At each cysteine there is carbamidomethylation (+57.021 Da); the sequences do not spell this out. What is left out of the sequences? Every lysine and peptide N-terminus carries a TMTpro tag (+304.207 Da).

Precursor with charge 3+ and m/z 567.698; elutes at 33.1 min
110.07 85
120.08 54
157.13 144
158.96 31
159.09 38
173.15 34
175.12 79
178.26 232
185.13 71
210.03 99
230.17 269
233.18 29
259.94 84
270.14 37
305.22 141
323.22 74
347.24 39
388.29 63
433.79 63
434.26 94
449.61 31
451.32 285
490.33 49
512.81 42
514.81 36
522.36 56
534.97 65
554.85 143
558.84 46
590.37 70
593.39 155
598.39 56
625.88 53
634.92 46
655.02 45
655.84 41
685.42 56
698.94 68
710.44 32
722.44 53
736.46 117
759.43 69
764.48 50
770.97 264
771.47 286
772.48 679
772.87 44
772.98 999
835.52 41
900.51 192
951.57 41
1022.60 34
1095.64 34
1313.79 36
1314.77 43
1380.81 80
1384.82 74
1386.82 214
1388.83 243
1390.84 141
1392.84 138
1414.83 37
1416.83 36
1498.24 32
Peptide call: EKLEAAK (good, 85%)
Modified residues: only the fixed ones
Molecular formula: C58[13C]21H136N12[15N]6O21
Calculated monoisotopic mass: 1700.0654 Da
Intensity explained: 17%
Backbone bonds with an ion: 6 of 6
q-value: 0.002
Neutral mass: 1700.072 Da
Residues whose order the peaks leave open: none
Explained peaks: {"y1": 451.32, "y2": 522.36, "y3": 593.39, "y4": 722.44, "y5": 835.52, "b1": 434.26, "b2++": 433.79, "b3++": 490.33, "b4++": 554.85, "b5++": 590.37, "b6++": 625.88, "cleaved tag": 305.22}

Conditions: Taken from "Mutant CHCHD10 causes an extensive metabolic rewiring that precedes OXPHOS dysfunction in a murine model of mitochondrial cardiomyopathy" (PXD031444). The sample was sourced from Mus musculus. Sample details: material: heart. Proteolytic enzyme: trypsin. Instrument: Orbitrap Fusion Lumos; fragmentation: HCD.